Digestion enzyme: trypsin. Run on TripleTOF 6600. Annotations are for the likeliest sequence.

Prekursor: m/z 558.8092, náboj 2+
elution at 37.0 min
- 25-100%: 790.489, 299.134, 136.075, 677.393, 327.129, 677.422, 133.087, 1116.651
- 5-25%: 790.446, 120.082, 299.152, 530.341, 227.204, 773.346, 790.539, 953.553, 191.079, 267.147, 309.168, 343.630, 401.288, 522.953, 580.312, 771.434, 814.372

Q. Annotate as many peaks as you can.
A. imm F (120.082), imm Y (136.075), a2 (299.134), b2 (327.129), y3 (401.288), y5 (677.393), y6 (790.489), y7 (953.553)

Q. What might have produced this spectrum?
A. YYLFELLR
Match confidence: secure
Other possibilities: none in contention

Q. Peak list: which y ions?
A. y3, y5, y6 and y7.

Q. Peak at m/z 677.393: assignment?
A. m/z 677.393: y5, the last 5 residues (FELLR), charge 1+.